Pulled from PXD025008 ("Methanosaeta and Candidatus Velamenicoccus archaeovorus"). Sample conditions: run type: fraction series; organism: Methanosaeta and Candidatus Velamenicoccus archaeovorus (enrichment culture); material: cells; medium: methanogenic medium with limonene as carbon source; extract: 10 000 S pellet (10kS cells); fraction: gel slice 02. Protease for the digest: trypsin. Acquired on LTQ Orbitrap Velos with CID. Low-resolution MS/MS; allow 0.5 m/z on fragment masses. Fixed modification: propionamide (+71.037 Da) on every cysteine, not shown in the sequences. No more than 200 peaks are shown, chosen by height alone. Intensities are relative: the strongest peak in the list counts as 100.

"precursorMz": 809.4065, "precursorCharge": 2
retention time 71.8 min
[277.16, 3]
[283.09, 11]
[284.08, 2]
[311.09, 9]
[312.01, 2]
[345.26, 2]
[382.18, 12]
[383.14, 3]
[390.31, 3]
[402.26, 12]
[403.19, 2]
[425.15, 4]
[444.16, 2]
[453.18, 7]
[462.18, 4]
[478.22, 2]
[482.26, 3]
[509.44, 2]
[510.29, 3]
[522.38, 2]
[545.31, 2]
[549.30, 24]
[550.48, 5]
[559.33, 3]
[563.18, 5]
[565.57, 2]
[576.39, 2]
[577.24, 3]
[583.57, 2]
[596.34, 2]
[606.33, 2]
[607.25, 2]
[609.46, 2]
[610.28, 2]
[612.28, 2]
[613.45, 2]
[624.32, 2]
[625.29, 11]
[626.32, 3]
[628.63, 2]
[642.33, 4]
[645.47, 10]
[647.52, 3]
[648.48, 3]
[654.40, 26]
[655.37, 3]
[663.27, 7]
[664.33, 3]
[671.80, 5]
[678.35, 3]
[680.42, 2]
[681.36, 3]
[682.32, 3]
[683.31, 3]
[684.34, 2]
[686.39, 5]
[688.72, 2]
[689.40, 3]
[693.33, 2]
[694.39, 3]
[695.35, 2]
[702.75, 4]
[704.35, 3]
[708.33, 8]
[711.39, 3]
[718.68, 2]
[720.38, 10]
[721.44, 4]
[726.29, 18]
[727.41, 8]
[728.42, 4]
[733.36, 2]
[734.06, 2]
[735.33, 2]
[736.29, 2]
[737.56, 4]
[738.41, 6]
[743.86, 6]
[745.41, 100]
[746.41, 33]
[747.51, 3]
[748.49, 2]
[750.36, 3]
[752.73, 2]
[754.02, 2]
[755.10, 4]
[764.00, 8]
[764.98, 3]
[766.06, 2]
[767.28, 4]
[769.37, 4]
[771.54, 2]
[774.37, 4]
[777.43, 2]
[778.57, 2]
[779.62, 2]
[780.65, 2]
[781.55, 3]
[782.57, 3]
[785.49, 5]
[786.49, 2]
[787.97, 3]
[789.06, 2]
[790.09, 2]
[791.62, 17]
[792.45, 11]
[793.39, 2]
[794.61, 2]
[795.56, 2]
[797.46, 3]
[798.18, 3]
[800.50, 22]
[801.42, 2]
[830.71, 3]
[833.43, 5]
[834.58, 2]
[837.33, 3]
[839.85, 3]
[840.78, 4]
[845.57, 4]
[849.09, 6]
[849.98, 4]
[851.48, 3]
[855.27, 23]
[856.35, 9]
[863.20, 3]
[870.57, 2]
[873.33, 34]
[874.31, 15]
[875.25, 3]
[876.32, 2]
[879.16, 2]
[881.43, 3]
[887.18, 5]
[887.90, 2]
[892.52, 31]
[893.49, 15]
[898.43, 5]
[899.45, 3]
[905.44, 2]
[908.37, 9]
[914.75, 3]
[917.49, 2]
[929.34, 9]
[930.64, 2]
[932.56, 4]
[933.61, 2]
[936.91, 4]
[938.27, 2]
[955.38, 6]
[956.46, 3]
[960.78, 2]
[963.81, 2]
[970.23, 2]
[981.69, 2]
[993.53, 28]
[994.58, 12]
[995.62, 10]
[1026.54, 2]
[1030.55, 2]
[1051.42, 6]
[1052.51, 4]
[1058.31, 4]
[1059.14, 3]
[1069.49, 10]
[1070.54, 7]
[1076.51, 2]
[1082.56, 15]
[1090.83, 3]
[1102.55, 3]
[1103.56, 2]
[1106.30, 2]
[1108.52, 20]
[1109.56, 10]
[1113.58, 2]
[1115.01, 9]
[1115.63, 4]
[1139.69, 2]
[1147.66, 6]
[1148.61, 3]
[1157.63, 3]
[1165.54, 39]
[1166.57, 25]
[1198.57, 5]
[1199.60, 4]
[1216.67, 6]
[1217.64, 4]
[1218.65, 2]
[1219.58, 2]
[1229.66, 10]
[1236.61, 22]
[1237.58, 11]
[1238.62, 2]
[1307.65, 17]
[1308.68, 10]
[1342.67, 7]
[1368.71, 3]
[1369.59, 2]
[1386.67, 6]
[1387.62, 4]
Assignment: YFAAGDTFPVFGLGR (99%)
Mods: none
Calculated mass: 1616.7987 Da
Error: -0.2 ppm
Explained intensity: 57%
Bond coverage: 11 of 14
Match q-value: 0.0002
Precursor neutral mass: 1616.798 Da
What each peak is:
283.09,a2
311.09,b2
345.26,y3
382.18,b3
383.14,b3 M+1
402.26,y4
403.19,y4 M+1
425.15,a4
453.18,b4
482.26,a5
510.29,b5
549.30,y5
550.48,y5 M+1
625.29,b6
626.32,b6 M+1
645.47,y13-H2O++
654.40,y13++
708.33,b7-H2O
726.29,b7
745.41,y7
746.41,y7 M+1
800.50,prec-H2O++
855.27,b8-H2O
856.35,b8-H2O M+1
873.33,b8
874.31,b8 M+1
892.52,y8
893.49,y8 M+1
993.53,y9
994.58,y9 M+1
1051.42,b10-H2O
1052.51,b10-H2O M+1
1069.49,b10
1070.54,b10 M+1
1108.52,y10
1109.56,y10 M+1
1165.54,y11
1166.57,y11 M+1
1198.57,b11-H2O
1236.61,y12
1237.58,y12 M+1
1307.65,y13
1308.68,y13 M+1
1368.71,b13-H2O
1369.59,b13-H2O M+1
1386.67,b13
1387.62,b13 M+1